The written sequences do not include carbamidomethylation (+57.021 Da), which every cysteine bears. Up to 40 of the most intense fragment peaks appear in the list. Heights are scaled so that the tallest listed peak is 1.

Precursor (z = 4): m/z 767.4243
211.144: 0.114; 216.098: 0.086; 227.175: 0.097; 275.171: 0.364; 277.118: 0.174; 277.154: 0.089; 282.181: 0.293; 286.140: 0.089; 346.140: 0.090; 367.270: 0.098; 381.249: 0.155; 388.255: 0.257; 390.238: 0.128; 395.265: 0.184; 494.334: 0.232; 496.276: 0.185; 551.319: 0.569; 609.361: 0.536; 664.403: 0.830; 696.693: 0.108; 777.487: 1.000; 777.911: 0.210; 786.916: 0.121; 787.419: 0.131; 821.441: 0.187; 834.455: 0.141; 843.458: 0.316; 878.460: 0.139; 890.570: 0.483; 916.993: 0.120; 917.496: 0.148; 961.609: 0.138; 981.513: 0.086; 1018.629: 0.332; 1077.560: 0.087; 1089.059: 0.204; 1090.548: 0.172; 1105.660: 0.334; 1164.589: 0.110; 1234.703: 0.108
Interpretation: IPAIVDPDGPDGKPISLFESGAILLYLAGK 98%
Chemical formula: C143H228N32O42; Monoisotopic mass: 3065.6689 Da; Backbone bonds with an ion: 20 of 29; Source protein: Glutathione S-transferase (H16_A1090, Q0KCP0); Location: 52-81; Organism: Cupriavidus necator; Neutral mass: 3065.668 Da
Annotated peaks: 275.171 y3; 388.255 y4; 551.319 y5; 664.403 y6; 777.487 y7; 890.570 y8; 961.609 y9; 1018.629 y10; 1105.660 y11; 1234.703 y12; 211.144 b2; 282.181 b3; 395.265 b4; 494.334 b5; 609.361 b6; 821.441 b8; 878.460 b9; 1090.548 b11; 786.916 b16 2+; 843.458 b17 2+; 916.993 b18 2+; 981.513 b19 2+; 1089.059 b22 2+; 777.911 b16-H2O 2+; 834.455 b17-H2O 2+; 367.270 a4; 216.098 internal SGA; 227.175 internal IL; 277.118 internal FE; 277.154 internal LY; 381.249 internal PAIV; 390.238 internal LLY; 496.276 internal PAIVD; 787.419 b16 2+ iso1; 917.496 b18 2+ iso1

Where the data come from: The sample was prepared from Cupriavidus necator H16. Experimental condition: strain: H16 (DSM 428); genome: GCA_000009285.2; material: whole cells; setting: chemostat steady state; medium: minimal medium, ammonium limitation (fructose carbon source); dilution rate: 0.25 per hour. Digestion of the proteins employed trypsin. Fragmentation: HCD; instrument: Q Exactive HF.